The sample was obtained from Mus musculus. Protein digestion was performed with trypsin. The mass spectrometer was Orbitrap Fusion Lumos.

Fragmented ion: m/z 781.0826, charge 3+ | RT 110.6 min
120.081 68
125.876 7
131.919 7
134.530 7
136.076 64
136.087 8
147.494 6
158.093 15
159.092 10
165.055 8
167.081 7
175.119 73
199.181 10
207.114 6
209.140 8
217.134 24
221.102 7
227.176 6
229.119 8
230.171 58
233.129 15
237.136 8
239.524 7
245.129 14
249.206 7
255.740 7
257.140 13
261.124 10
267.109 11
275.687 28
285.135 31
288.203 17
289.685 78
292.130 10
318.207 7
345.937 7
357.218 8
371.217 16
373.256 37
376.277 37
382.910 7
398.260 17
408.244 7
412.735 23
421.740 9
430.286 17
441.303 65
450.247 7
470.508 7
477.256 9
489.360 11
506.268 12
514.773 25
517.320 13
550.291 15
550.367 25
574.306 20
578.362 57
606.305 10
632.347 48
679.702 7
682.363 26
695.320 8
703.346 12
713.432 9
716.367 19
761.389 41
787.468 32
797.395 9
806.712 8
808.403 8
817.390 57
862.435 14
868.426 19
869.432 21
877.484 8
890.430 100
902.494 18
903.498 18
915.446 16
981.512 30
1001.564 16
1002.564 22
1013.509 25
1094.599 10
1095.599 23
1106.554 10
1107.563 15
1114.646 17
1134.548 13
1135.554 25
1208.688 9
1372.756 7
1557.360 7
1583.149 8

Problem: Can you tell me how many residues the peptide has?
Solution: Residues: 18.

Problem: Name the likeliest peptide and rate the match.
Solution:
* [TMT6plex]-SLSDEEPFLILADQHEIR | secure

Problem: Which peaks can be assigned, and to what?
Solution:
mz,ion
890.43,b6
175.12,y1
120.08,imm. F
230.17,whole tag
632.35,b4
761.39,b5
981.51,y8
682.36,y5
869.43,y7 M+1
868.43,y7
288.20,y2
430.29,b2
158.09,y1-NH3
862.44,a6
1134.55,b8
517.32,b3
1094.60,y9
1106.55,a8
797.40,y6

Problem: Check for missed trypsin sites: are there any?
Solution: It has none.

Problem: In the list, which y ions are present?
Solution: y1, y2, y5, y6, y7, y8 and y9.

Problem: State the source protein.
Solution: Low-density lipoprotein receptor-related protein 1B (Lrp1b, Q9JI18), residues 3009 to 3026.

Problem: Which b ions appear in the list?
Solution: b2, b3, b4, b5, b6 and b8.